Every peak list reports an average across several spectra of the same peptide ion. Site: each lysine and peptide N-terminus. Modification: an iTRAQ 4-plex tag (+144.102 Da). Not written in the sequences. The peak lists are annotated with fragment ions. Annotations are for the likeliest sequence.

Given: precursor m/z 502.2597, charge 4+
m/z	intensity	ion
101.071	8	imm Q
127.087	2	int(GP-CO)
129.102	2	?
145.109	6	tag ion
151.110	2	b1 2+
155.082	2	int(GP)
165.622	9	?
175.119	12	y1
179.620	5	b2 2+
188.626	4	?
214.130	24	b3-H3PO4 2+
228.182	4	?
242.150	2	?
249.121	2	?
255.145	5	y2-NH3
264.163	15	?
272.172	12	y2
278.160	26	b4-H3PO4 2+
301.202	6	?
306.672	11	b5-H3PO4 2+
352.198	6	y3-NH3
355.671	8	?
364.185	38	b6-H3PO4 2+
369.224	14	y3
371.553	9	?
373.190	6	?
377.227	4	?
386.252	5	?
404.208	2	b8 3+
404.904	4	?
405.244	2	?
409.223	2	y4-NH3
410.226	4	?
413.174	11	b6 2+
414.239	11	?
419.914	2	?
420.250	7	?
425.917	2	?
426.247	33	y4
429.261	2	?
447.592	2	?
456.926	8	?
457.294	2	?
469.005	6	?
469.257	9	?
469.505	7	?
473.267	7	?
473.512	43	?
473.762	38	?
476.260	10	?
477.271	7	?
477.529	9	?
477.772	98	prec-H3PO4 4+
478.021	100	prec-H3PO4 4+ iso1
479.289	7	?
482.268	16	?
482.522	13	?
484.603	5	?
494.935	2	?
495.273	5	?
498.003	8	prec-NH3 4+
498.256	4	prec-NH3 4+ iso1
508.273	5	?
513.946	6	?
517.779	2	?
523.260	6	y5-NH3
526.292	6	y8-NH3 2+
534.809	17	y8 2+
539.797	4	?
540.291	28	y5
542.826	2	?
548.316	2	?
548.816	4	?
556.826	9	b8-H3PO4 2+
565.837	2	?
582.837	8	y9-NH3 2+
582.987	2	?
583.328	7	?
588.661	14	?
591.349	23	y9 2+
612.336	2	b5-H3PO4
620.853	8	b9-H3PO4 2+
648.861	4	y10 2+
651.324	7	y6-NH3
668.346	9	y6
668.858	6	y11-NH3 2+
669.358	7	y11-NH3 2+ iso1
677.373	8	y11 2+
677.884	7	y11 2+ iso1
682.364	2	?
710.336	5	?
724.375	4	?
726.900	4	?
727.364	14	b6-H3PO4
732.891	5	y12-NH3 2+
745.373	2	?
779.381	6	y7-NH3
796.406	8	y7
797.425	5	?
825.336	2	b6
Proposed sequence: RGS[+79.9663]QGDIKQQNGPPR, confident, 99%
Mods: phosphorylation on S3; Calculated mass: 2005.0098 Da; Matched intensity: 62%; Cleavages seen: 13 of 14; Organism: Mus musculus; Stretches of unproven order: S3-Q4

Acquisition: The sample material stems from Mus musculus. Fragmented using HCD.